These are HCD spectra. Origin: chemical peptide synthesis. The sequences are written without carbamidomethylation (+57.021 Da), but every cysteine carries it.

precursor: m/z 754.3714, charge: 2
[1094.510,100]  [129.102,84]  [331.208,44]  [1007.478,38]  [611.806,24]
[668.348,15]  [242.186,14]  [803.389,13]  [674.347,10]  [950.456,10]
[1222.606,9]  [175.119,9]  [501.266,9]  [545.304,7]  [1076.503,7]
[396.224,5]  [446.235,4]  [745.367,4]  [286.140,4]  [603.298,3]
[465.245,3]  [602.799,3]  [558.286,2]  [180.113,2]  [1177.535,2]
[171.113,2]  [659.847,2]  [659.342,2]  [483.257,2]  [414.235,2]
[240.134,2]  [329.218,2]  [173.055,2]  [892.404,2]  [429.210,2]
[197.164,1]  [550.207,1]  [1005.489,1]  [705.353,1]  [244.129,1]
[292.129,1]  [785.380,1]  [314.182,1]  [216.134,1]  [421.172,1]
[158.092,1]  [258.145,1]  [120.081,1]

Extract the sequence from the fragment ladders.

Precursor: m/z 754.3714; charge: 2+; neutral mass: 1506.728 Da.

From the C-terminus, the y series, with water plus one proton (19.018) as its origin:
y1 175.119: +156.101 = R
y? 331.208: +156.089 = a gap consistent with R, or G + V
y? 446.235: +115.027 = D
y? 545.304: +99.069 = V
y? 674.347: +129.043 = E
y? 803.389: +129.042 = E
y? 950.456: +147.067 = F
y? 1007.478: +57.022 = G
y? 1094.510: +87.032 = S
y? 1222.606: +128.096 = K
Delta (MH+ - last y): 285.13 = a gap consistent with E + R, or V + W

b ladder as read from the N-terminus, with a proton (1.007) as the base:
b2 173.055: +172.048 = a gap consistent with D + G
b3 286.140: +113.085 = L/I
b4 414.235: +128.095 = K
b5 501.266: +87.031 = S
b6 558.286: +57.020 = G
b7 705.353: +147.067 = F
b? 1177.535: +472.182 = a gap, left open
Interval from the last b ion to the full peptide (MH+ less H2O): 312.19 = a gap consistent with R + R

The steps fix [gap 172.048]LKSGFEEVD[gap 156.089]R, where a mass stands for residues that they leave open. L is written for L/I.

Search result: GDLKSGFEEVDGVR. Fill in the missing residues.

172.048: GD, 172.048 by calculation
156.089: GV, 156.090 by calculation
Its calculated mass is 1506.731 Da, and the precursor gives 1506.728.

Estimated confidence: 99%
Peak assignments:
120.08 imm F
158.09 y1-NH3
173.06 b2
175.12 y1
216.13 int. KS
242.19 int. LK
258.15 a3
286.14 b3
292.13 int. SGF
314.18 y3-NH3
329.22 int. LKS
331.21 y3
396.22 b4-H2O
414.24 b4
421.17 int. SGFE
429.21 y4-NH3
446.24 y4
483.26 b5-H2O
501.27 b5
545.30 y5
558.29 b6
602.80 y11-H2O++
603.30 y11-NH3++
611.81 y11++
659.34 y12-H2O++
659.85 y12-H2O++ 13C
668.35 y12++
674.35 y6
705.35 b7
745.37 parent-H2O++
785.38 y7-H2O
803.39 y7
950.46 y8
1007.48 y9
1076.50 y10-H2O
1094.51 y10
1177.54 b11
1222.61 y11